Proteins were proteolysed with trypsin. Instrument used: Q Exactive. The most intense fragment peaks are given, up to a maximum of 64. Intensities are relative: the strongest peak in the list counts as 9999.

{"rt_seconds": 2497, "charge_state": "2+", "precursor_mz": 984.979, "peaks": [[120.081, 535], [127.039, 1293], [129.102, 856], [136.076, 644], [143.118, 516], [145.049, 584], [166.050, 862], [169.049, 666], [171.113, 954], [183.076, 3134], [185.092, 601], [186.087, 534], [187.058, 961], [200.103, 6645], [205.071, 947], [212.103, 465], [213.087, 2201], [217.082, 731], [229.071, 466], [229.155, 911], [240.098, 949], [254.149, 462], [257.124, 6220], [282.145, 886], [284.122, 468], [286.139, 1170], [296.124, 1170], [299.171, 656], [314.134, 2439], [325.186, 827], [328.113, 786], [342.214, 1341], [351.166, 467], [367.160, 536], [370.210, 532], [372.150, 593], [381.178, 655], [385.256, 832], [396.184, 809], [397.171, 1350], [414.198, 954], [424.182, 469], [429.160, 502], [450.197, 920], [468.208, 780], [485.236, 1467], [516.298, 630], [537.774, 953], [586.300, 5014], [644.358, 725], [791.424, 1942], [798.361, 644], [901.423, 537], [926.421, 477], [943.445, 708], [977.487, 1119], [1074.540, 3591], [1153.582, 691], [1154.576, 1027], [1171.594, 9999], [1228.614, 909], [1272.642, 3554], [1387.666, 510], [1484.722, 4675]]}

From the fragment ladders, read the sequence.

For precursor m/z 984.979 and charge 2+: neutral mass 1967.943 Da.

We read the y series from the C-terminus, starting from water plus a proton (19.018):
y2 229.155: +210.137 = a gap that could be L/I + P
y3 385.256: +156.101 = R
y4 516.298: +131.042 = M
y5 644.358: +128.060 = Q
y6 791.424: +147.066 = F
y ion 977.487: +186.063 = a gap that could be W, or A + D, or E + G
y ion 1074.540: +97.053 = P
y ion 1171.594: +97.054 = P
y ion 1272.642: +101.048 = T
y ion 1387.666: +115.024 = D
y ion 1484.722: +97.056 = P
Intact peptide (MH+) less the final y ion: 484.23 = a gap, not read here

b series read N-terminus first; origin at a proton (1.007):
b2 200.103: +199.096 = a gap that could be A + Q
b3 257.124: +57.021 = G
b4 370.210: +113.086 = L/I
b5 485.236: +115.026 = D
b ion 798.361: +313.125 = a gap, not read here

Result: {199.096}GLDPDTPP{186.063}FQMR{210.137}, incomplete where a mass is shown. Mass does not tell L from I, so L stands for either.

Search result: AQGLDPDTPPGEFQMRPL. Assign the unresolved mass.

199.096 = AQ (calculated 199.096)
186.063 = GE (calculated 186.064)
210.137 = PL (calculated 210.137)
Peptide mass: 1967.941 Da (calculated).

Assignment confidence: confident, 99%
Fragment matches:
- 120.081: imm F
- 143.118: int GL-28
- 171.113: int GL
- 183.076: b2-17
- 185.092: int DP-28
- 186.087: int QG
- 200.103: b2
- 213.087: int DP
- 217.082: int DT
- 229.155: y2
- 240.098: b3-17
- 257.124: b3
- 284.122: int PGE
- 286.139: int GLD
- 296.124: int PDT-18
- 299.171: int QGL
- 314.134: int PDT
- 328.113: int DPD
- 342.214: a4
- 370.210: b4
- 381.178: int PPGE
- 385.256: y3
- 414.198: int QGLD
- 429.160: int DPDT
- 468.208: b5-17
- 485.236: b5
- 516.298: y4
- 537.774: y9(2+)
- 586.300: y10(2+)
- 644.358: y5
- 791.424: y6
- 798.361: b8
- 977.487: y8
- 1074.540: y9
- 1153.582: y10-18
- 1154.576: y10-17
- 1171.594: y10
- 1272.642: y11
- 1387.666: y12
- 1484.722: y13